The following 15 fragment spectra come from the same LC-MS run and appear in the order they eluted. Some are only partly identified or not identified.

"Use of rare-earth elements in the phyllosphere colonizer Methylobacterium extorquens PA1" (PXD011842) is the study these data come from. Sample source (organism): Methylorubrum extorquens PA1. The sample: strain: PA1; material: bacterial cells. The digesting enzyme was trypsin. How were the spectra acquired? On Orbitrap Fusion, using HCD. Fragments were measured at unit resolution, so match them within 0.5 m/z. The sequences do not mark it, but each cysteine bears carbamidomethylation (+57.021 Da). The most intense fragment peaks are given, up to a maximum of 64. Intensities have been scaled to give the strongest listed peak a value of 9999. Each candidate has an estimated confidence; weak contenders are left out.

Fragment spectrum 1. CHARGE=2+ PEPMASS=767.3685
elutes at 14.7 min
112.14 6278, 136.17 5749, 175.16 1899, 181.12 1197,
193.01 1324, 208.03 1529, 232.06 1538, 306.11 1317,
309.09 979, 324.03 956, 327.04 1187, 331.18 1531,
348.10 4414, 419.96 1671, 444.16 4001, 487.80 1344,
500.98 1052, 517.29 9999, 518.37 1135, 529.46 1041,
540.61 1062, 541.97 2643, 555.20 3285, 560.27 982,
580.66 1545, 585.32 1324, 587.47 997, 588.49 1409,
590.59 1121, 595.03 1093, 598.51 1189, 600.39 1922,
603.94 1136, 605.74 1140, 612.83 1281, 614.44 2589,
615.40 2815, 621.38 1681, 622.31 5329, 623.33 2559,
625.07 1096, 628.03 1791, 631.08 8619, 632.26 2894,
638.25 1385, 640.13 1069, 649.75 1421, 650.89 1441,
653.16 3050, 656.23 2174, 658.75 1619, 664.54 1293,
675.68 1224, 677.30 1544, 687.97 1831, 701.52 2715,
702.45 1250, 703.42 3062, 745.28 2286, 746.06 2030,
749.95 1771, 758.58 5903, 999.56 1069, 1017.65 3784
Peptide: TGDQGTTGLAN(deam)GERR
Probability correct: 85%
Also possible: other (prob. 15%)
Mods: deamidation on N11; Molecular formula: C59H100N22O26; Mass error: +3.0 ppm; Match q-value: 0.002; Measured neutral mass: 1532.722 Da
Marked peaks: 517.29: y(4); 631.08: y(12)^2+; 758.58: precursor-H2O^2+; 703.42: y(6); 175.16: y(1); 331.18: y(2); 487.80: y(9)^2+; 518.37: y(4) isotope; 999.56: b(11)-H2O; 560.27: b(6)

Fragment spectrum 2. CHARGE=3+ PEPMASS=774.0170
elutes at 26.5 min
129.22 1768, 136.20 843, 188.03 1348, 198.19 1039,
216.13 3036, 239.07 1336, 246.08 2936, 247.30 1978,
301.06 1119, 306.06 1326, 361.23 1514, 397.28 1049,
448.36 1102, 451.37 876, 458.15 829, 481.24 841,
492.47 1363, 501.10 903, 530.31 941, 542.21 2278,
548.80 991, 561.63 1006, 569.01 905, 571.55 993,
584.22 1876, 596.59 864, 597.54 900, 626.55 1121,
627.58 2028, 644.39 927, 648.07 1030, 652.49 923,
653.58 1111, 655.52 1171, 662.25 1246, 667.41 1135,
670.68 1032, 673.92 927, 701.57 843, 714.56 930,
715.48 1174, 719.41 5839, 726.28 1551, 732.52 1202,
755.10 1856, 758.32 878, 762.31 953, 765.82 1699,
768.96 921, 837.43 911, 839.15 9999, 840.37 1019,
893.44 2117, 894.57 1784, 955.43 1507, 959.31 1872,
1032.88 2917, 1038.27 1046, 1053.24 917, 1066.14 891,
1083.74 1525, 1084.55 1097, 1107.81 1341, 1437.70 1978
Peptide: no peptide assigned
Measured neutral mass: 2319.029 Da

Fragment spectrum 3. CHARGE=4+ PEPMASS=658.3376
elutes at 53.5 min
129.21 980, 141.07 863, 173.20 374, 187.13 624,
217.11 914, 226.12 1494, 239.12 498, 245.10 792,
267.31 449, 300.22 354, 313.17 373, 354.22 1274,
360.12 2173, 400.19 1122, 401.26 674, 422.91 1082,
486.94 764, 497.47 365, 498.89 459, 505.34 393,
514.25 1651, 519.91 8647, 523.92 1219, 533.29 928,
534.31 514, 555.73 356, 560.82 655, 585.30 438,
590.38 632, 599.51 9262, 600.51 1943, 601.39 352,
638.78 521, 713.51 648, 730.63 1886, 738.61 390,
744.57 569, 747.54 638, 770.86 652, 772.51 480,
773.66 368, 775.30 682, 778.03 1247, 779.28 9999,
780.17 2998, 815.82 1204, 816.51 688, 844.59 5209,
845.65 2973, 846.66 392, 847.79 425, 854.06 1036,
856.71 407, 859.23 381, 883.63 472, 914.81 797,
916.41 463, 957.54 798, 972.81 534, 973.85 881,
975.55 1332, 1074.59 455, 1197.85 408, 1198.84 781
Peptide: ADITCNKN(deam)GVPFDPQKPTITSGIR
Probability correct: 95%
Also possible: ADITCN(deam)KNGVPFDPQKPTITSGIR (prob. 5%)
Same sequence; the site is what is uncertain.
Mods: deamidation on N8; Molecular formula: C113H184N32O38S; Mass error: +1.6 ppm; Measured neutral mass: 2629.321 Da
Marked peaks, assuming the first: 779.28: y(14)^2+; 599.51: y(11)^2+; 519.91: y(14)^3+; 844.59: y(8); 845.65: y(8) isotope; 730.63: y(13)^2+; 975.55: b(9); 778.03: y(21)^3+; 815.82: y(22)^3+; 422.91: y(8)^2+; 854.06: y(23)^3+; 533.29: y(5); 217.11: y(4)^2+; 957.54: b(9)-H2O; 914.81: y(17)^2+; 486.94: y(9)^2+; 747.54: y(7); 187.13: b(2); 972.81: y(9); 1074.59: b(10); 267.31: y(5)^2+; 1197.85: y(11); 173.20: y(3)^2+; 300.22: b(3)

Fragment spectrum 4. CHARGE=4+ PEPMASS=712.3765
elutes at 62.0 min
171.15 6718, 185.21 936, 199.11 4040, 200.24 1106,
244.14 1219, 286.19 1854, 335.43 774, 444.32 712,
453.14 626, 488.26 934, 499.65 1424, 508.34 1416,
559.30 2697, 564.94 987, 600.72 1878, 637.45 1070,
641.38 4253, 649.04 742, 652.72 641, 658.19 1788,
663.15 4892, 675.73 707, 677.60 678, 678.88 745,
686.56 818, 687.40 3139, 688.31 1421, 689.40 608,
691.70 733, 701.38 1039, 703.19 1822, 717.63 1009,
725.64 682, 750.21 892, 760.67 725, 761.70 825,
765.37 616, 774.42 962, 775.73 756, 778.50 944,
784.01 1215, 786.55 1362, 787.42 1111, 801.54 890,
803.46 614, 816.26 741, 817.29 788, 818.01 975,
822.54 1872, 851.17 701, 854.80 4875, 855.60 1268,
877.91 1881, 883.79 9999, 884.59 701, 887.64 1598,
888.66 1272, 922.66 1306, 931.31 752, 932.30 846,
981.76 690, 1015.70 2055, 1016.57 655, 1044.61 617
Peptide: VVSPDTFERPIYAGN(deam)AIQTVQAGAGKR
Probability correct: 85%
Also possible: VVSPDTFERPIYAGNAIQ(deam)TVQAGAGKR (prob. 5%)
Same sequence; the site is what is uncertain.
Mods: deamidation on N15; Molecular formula: C125H200N36O40; Mass error: +1.6 ppm; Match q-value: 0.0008; Measured neutral mass: 2845.477 Da
Marked peaks, assuming the first: 883.79: y(25)^3+; 171.15: a(2); 854.80: y(24)^3+; 199.11: b(2); 687.40: y(7); 559.30: y(6); 1015.70: y(10); 286.19: b(3); 703.19: b(12)^2+; 658.19: y(13)^2+ or y(19)^3+; 887.64: y(9); 688.31: y(7) isotope; 508.34: y(10)^2+; 786.55: y(8); 784.01: y(22)^3+; 701.38: y(20)^3+; 564.94: b(10)^2+ or y(11)^2+; 488.26: y(5); 750.21: y(21)^3+; 686.56: y(14)^2+; 649.04: y(13)-H2O^2+; 444.32: y(9)^2+; 1016.57: y(10) isotope; 803.46: y(16)^2+

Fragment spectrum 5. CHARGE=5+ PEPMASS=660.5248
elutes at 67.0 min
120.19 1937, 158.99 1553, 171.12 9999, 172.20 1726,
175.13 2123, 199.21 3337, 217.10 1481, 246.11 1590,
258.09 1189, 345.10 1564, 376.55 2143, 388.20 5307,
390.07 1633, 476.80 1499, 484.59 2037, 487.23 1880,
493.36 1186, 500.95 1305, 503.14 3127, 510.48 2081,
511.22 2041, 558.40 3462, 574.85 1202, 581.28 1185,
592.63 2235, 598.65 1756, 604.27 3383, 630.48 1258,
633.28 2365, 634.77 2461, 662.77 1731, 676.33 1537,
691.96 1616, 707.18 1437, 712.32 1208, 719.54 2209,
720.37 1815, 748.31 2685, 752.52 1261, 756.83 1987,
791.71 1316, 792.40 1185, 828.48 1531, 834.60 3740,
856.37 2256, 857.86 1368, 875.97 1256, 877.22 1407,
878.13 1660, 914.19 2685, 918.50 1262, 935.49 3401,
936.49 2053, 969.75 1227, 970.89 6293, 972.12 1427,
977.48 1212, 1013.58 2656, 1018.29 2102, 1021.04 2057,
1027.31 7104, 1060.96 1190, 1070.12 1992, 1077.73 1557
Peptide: VVGGLDAAIAHIEAN(deam)GSHHTDAIITDDTDAAAR
Probability correct: 70%
Also possible: other (prob. 30%)
Measured neutral mass: 3297.588 Da
Marked peaks: 171.12: a(2); 1027.31: y(20)^2+; 388.20: y(4); 834.60: y(8); 935.49: y(9); 604.27: y(6); 199.21: b(2); 503.14: y(5) or b(11)^2+; 719.54: y(7); 175.13: y(1); 936.49: y(9) isotope; 246.11: y(2); 857.86: b(18)^2+; 918.50: y(9)-NH3

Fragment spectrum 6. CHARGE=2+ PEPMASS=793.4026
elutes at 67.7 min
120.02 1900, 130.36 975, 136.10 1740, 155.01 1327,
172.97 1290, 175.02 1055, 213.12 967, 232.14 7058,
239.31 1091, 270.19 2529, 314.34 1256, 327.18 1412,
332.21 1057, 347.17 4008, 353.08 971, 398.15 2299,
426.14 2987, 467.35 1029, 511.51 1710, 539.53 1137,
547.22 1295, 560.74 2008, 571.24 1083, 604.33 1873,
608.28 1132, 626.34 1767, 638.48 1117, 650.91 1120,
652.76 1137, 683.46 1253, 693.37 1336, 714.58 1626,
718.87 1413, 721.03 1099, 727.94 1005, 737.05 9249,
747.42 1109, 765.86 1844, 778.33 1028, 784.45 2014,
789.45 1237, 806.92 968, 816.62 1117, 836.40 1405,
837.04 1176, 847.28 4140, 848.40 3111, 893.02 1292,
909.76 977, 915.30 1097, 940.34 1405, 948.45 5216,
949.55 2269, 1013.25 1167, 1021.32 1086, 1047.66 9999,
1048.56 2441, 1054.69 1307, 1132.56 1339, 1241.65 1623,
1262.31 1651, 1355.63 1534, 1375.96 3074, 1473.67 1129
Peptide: IPGDGVVTGWGTVN(deam)GR
Probability correct: 99%
Also possible: -
Mods: deamidation on N14; Molecular formula: C69H108N20O23; Mass error: +0.6 ppm; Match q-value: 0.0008; Measured neutral mass: 1584.791 Da
Marked peaks: 1047.66: y(10); 737.05: y(15)^2+; 232.14: y(2); 948.45: y(9); 847.28: y(8); 347.17: y(3); 1048.56: y(10) isotope; 949.55: y(9) isotope; 784.45: precursor-H2O^2+; 604.33: y(6); 547.22: y(5); 638.48: b(7); 175.02: y(1); 778.33: b(9)-H2O

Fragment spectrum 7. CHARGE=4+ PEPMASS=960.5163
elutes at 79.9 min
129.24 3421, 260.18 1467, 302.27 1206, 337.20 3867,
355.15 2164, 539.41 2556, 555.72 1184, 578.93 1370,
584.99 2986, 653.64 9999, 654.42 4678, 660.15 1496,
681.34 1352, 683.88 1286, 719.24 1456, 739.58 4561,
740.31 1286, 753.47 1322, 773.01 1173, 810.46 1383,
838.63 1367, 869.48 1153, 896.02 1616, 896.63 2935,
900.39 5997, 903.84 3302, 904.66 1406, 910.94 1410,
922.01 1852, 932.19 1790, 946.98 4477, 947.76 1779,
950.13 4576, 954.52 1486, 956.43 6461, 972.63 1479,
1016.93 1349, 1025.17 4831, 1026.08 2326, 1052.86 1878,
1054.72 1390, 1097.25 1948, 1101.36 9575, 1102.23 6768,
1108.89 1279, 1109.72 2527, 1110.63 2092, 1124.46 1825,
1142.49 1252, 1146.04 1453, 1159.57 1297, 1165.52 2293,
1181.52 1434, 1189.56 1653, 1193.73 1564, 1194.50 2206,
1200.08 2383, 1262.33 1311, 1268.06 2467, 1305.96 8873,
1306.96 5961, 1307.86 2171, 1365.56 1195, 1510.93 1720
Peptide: unidentified
Measured neutral mass: 3838.036 Da

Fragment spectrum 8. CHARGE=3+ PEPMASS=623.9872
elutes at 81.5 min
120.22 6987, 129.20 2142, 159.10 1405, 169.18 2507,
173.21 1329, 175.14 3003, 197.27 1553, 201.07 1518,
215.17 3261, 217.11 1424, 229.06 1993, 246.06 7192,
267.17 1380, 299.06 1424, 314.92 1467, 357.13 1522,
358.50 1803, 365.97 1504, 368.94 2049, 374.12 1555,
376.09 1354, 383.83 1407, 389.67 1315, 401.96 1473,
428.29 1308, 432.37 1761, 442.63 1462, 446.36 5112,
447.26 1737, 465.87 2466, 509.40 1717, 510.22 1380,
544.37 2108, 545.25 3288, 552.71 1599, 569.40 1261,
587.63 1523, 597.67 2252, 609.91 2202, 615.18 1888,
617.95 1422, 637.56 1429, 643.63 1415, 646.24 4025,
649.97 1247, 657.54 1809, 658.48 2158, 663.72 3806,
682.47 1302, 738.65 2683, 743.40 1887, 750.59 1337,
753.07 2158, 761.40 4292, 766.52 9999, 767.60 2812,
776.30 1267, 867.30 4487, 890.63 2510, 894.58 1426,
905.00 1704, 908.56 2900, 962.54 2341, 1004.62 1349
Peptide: (carb)-GGSTHLGLPVFDTVAEAR
Probability correct: 50%
Also possible: other (prob. 50%)
Measured neutral mass: 1868.940 Da
Marked peaks: 766.52: b(8); 246.06: y(2); 120.22: immonium F; 446.36: y(4); 761.40: y(7); 646.24: y(6); 663.72: b(13)^2+; 545.25: y(5); 175.14: y(1); 908.56: y(8); 767.60: b(8) isotope; 962.54: b(10); 743.40: y(7)-H2O; 432.37: b(9)^2+; 447.26: y(4) isotope; 552.71: y(10)^2+; 217.11: a(3); 383.83: b(8)^2+; 428.29: y(4)-H2O

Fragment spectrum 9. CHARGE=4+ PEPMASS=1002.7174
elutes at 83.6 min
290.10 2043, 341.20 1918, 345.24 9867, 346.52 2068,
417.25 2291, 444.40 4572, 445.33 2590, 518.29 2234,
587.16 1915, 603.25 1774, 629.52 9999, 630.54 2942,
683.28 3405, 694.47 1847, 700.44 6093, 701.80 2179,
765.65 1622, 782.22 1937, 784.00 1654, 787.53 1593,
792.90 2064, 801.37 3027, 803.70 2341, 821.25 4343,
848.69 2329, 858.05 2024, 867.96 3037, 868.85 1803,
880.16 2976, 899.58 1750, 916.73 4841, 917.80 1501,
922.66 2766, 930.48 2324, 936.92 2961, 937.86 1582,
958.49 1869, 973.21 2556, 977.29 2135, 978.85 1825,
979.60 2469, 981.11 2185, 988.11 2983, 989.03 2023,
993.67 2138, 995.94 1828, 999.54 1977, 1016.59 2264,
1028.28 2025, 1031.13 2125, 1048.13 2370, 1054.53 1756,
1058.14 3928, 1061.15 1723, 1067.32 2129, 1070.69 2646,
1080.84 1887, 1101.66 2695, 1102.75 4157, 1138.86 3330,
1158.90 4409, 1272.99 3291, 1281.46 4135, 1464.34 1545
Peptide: KGVMELYISDHPLDCLTCAANGDCELQDTAGQVGLR picked at isotope +1
Probability correct: 85%
Also possible: other (prob. 15%)
Mods: only the fixed ones; Molecular formula: C166H268N48O59S4; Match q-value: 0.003; Measured neutral mass: 4006.840 Da (M+1 peak)
Marked peaks: 629.52: y(6); 345.24: y(3); 700.44: y(7); 916.73: y(9); 444.40: y(4); 821.25: b(7); 1102.75: b(19)^2+; 1281.46: b(23)^2+; 1058.14: b(18)-H2O^2+; 801.37: y(8); 880.16: b(15)^2+; 630.54: y(6) isotope; 1067.32: b(18)^2+; 899.58: y(9)-NH3; 917.80: y(9) isotope

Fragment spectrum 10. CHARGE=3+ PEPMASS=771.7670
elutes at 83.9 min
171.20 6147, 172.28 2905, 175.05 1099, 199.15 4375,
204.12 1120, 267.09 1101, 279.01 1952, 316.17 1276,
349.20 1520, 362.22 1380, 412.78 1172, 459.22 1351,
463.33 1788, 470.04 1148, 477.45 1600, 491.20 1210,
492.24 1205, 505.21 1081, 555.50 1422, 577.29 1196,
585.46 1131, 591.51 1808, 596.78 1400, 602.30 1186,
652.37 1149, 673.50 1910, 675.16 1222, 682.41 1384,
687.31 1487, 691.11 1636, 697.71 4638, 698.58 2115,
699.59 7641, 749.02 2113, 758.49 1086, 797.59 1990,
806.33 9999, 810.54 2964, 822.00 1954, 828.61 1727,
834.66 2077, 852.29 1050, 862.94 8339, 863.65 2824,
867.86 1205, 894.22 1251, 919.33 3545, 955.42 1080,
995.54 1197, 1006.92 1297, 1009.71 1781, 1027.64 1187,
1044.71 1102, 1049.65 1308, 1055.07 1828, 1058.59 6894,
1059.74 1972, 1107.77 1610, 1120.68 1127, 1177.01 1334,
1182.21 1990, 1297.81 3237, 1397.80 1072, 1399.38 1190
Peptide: VVYDLINVTN(deam)GDAKLPQALIR
Probability correct: 90%
Also possible: -
Mods: deamidation on N10; Molecular formula: C104H173N27O32; Mass error: +2.2 ppm; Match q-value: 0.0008; Measured neutral mass: 2312.279 Da
Marked peaks: 806.33: y(15)^2+; 862.94: y(16)^2+; 699.59: y(13)^2+; 171.20: a(2); 697.71: y(6); 199.15: b(2); 919.33: y(17)^2+; 810.54: y(7); 698.58: y(6) isotope; 749.02: y(14)^2+; 591.51: y(11)^2+; 1009.71: y(9); 1107.77: y(20)^2+; 477.45: b(4); 349.20: y(6)^2+; 362.22: b(3); 459.22: b(4)-H2O; 470.04: y(8)^2+; 175.05: y(1); 1397.80: y(13)

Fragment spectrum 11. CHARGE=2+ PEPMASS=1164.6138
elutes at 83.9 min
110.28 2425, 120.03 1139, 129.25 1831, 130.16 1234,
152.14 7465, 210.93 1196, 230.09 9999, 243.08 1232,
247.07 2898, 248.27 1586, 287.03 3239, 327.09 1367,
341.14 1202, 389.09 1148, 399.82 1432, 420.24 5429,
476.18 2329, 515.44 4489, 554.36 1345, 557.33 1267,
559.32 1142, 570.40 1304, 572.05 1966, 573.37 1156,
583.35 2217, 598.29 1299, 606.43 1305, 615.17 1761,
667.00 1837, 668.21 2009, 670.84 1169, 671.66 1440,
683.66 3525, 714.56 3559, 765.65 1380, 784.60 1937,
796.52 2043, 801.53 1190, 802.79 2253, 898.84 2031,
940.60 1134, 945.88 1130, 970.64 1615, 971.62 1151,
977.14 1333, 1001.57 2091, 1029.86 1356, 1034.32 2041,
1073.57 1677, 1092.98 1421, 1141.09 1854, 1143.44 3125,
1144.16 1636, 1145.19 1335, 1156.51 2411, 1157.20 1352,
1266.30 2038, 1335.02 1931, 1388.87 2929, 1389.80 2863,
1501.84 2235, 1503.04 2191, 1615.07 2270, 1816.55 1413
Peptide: not identified
Measured neutral mass: 2327.213 Da

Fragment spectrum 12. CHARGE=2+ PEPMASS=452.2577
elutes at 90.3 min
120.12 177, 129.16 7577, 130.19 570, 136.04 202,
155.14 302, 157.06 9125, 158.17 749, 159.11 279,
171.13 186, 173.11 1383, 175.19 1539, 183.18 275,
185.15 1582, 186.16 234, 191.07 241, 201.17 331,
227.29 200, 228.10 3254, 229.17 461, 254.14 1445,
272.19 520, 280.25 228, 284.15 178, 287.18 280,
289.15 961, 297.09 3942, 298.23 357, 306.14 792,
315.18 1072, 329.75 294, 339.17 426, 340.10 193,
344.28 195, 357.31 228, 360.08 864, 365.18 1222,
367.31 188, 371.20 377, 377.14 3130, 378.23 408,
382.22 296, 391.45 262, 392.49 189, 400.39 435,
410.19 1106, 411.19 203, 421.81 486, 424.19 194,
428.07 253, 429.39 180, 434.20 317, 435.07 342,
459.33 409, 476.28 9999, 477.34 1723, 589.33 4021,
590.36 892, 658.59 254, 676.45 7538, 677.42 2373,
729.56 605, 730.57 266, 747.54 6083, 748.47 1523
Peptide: (carb)-LASIVAMR
Probability correct: 85%
Also possible: other (prob. 15%)
Mods: carbamylation on the N-terminus; Molecular formula: C38H70N12O11S; Mass error: +0.1 ppm; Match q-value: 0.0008; Measured neutral mass: 902.501 Da
Marked peaks: 476.28: y(4); 157.06: b(1); 129.16: a(1); 676.45: y(6); 747.54: y(7); 589.33: y(5); 297.09: b(3)-H2O; 228.10: b(2); 377.14: y(3); 677.42: y(6) isotope; 477.34: y(4) isotope; 175.19: y(1); 748.47: y(7) isotope; 365.18: y(7)-H2O^2+; 410.19: b(4)-H2O; 315.18: b(3); 289.15: y(2)-NH3; 590.36: y(5) isotope; 306.14: y(2); 459.33: y(4)-NH3; 378.23: y(3) isotope; 287.18: a(3); 411.19: b(4)-H2O isotope

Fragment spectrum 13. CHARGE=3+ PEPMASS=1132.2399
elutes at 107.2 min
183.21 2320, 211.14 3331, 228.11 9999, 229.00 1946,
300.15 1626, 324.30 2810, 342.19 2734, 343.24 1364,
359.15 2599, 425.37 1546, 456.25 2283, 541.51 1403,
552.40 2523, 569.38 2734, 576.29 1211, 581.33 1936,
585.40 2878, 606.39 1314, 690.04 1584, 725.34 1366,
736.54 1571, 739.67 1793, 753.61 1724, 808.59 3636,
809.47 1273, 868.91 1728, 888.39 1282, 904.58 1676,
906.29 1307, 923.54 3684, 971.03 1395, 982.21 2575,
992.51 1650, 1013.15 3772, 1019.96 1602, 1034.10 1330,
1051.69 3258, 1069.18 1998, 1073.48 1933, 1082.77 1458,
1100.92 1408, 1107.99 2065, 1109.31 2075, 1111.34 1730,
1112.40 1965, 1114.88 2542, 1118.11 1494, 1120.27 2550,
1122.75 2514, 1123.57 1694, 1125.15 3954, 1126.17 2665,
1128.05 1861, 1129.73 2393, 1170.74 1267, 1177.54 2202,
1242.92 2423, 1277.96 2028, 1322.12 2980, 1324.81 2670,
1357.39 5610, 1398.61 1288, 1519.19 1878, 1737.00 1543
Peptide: LNMPIIASAMDTVTEAPMAIAMAQN(deam)GGLGVIHR
Probability correct: 95%
Also possible: -
Mods: deamidation on N25; Molecular formula: C145H244N40O45S4; Mass error: +1.8 ppm; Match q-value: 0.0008; Measured neutral mass: 3393.698 Da
Marked peaks: 228.11: b(2); 1357.39: y(27)^2+; 1013.15: y(30)^3+; 923.54: y(9); 808.59: y(8); 211.14: b(2)-NH3; 1051.69: y(10); 1322.12: y(26)^2+; 342.19: b(3)-NH3; 569.38: b(5); 1324.81: y(13); 359.15: b(3); 552.40: b(5)-NH3; 1122.75: y(11); 1242.92: y(24)^2+; 456.25: b(4); 1177.54: y(23)^2+; 1069.18: y(21)^2+; 581.33: y(5); 1519.19: y(30)^2+; 1128.05: b(22)-H2O^2+; 868.91: y(17)^2+; 753.61: b(7); 1123.57: y(11) isotope; 904.58: y(18)^2+; 1019.96: y(20)^2+; 736.54: b(7)-NH3; 425.37: y(3); 1737.00: y(17); 809.47: y(8) isotope

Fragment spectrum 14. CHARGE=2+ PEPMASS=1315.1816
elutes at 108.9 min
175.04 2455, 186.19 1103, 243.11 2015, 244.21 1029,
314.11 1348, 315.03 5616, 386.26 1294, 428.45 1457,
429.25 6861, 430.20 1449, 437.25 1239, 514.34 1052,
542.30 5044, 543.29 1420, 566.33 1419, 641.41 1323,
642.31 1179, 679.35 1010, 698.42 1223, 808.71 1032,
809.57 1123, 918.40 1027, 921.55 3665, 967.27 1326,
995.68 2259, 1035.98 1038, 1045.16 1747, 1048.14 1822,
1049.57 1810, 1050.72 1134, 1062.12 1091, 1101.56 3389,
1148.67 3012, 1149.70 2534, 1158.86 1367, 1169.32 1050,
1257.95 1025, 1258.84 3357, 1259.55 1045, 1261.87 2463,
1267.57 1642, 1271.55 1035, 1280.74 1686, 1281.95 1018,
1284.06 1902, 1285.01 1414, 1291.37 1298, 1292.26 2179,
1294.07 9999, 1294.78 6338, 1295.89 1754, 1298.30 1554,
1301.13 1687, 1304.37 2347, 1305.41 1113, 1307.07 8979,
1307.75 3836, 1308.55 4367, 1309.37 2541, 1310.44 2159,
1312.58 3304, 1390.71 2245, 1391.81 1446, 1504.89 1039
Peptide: (carb)-AAGADIVGAEDLLEIVQGGKIEFDR
Probability correct: 90%
Also possible: -
Mods: carbamylation on the N-terminus; Molecular formula: C114H185N31O40; Mass error: +3.5 ppm; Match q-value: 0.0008; Measured neutral mass: 2628.349 Da
Marked peaks: 1307.07: precursor-NH3^2+; 429.25: b(5); 542.30: b(6); 921.55: y(8); 1101.56: y(20)^2+; 1148.67: y(10); 1149.70: y(10) isotope; 1261.87: y(11); 175.04: y(1); 1390.71: y(12); 243.11: b(3); 1049.57: y(9); 430.20: b(5) isotope; 1391.81: y(12) isotope; 543.29: b(6) isotope; 566.33: y(4); 1158.86: y(21)^2+; 314.11: b(4); 641.41: b(7); 437.25: y(3); 698.42: b(8); 1050.72: y(9) isotope; 186.19: b(2); 514.34: a(6); 679.35: y(5)

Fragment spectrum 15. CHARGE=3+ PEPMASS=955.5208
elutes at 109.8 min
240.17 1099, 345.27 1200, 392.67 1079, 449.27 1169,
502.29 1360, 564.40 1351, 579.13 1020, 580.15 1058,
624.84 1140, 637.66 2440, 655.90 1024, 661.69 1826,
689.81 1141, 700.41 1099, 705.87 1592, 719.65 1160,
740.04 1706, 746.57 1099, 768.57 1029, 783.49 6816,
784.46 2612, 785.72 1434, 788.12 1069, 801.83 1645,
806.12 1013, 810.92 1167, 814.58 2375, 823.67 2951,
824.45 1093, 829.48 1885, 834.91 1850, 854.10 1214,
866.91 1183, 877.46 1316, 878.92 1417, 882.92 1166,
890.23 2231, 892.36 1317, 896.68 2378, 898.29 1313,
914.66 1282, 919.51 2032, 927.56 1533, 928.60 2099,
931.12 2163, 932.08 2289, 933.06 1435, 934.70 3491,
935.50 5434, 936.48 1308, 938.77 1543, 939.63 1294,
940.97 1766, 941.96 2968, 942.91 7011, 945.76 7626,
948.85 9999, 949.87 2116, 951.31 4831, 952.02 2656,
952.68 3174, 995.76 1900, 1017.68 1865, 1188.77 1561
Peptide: AYDLDSVVADVAPAVGPGTAVLPILN(deam)GLR
Probability correct: 40%
Also possible: other (prob. 60%)
Measured neutral mass: 2863.541 Da
Marked peaks: 783.49: y(7); 935.50: b(20)^2+; 934.70: b(9); 823.67: y(17)^2+; 784.46: y(7) isotope; 896.68: y(8); 995.76: y(9); 661.69: y(13)^2+; 345.27: y(3)